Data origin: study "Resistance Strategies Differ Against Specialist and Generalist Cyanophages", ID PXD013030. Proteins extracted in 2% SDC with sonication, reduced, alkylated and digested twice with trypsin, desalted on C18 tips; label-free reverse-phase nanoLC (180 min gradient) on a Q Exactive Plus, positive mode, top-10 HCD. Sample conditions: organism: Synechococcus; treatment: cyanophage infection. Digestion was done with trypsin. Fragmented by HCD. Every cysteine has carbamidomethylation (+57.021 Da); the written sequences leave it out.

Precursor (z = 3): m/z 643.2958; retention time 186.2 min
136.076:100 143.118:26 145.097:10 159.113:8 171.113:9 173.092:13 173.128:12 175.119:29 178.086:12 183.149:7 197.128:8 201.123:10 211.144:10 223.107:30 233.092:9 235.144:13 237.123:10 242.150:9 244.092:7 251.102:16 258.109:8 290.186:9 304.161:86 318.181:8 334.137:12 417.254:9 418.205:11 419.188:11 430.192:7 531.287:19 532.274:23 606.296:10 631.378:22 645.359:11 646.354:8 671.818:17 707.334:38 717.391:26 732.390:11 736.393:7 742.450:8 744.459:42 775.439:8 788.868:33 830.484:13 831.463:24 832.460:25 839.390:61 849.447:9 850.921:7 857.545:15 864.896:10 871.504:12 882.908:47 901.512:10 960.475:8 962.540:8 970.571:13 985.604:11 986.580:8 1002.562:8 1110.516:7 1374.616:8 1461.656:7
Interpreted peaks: imm Y (136.076), internal SI-CO (173.128), y1 (175.119), internal SI (201.123), a2 (223.107), b2-H2O (233.092), internal LAG (242.150), b2 (251.102), y2 (304.161), b3-H2O (334.137), y3 (419.188), y4 (532.274), y11 2+ (606.296), y5 (645.359), y12 2+ (671.818), y13 2+ (707.334), y6 (732.390), y14 2+ (788.868), y15 2+ (839.390), y16 2+ (882.908)
Peptide candidates:
1. YSTYAMLAGDTSILDER, carrying a sodium ion in place of a proton (+21.982 Da) at an undetermined site - high